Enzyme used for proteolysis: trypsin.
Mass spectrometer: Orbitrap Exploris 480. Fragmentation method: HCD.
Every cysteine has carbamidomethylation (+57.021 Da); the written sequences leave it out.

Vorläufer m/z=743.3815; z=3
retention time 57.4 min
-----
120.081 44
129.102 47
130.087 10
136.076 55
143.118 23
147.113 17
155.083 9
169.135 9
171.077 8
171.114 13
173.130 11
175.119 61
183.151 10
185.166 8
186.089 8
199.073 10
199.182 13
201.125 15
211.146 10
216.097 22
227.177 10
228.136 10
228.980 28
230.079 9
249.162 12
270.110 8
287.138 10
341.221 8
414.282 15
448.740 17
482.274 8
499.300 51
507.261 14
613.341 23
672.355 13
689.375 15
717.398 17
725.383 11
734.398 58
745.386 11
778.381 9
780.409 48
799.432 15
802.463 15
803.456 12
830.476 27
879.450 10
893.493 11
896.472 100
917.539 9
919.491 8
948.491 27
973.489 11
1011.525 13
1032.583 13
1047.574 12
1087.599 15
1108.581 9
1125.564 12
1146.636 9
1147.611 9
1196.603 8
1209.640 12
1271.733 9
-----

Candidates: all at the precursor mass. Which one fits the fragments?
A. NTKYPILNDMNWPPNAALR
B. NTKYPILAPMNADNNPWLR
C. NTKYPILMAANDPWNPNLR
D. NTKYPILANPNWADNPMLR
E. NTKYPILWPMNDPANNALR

(C)
Compare the matched b and y ions: 5 for A, 6 for B, 12 for C, 5 for D and 5 for E.

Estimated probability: 0.99
Marked peaks:
Imm-Y: 136.076
y_1: 175.119
b_2-NH3: 199.073
b_2: 216.097
y_7 2+: 448.740
y_4-NH3: 482.274
y_4: 499.300
b_4: 507.261
y_5: 613.341
b_6: 717.398
y_6: 799.432
b_7: 830.476
y_7-NH3: 879.450
y_7: 896.472
y_9: 1125.564
y_10: 1196.603